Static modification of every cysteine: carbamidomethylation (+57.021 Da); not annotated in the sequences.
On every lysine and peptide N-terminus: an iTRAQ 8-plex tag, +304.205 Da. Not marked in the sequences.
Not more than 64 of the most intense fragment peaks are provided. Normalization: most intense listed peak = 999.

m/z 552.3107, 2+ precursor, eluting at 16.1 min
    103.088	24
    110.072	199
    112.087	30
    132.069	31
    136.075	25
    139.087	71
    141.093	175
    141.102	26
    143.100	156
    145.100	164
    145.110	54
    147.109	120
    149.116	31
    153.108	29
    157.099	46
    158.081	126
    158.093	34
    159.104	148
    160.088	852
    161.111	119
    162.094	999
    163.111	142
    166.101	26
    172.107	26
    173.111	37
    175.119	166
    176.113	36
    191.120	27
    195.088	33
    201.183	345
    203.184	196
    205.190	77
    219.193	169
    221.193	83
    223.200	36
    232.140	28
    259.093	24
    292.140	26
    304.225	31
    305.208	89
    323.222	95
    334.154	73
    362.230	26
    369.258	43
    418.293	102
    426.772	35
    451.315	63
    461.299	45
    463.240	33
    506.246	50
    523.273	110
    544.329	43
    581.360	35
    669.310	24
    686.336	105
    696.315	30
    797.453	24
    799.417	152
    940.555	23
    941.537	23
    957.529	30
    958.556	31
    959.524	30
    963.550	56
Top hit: IYPGHGR
Estimated probability: 0.90
PTMs: only the fixed ones | Formula: C43[13C]7H78N15[15N]O12 | Calculated mass: 1102.6190 Da | Protein: Large ribosomal subunit protein eL24 (RPL24, P83731) | Species: Homo sapiens | Order taken from the database: P3-H5
Explained peaks:
  110.072 Imm-H
  112.087 Imm-R-NH3
  136.075 Imm-Y
  158.093 y1-NH3
  175.119 y1
  232.140 y2
  418.293 b1
  506.246 y5-NH3
  523.273 y5
  581.360 b2
  669.310 y6-NH3
  686.336 y6

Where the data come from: Taxonomy: Homo sapiens. Proteins were cut into peptides with trypsin. The data come from Q Exactive.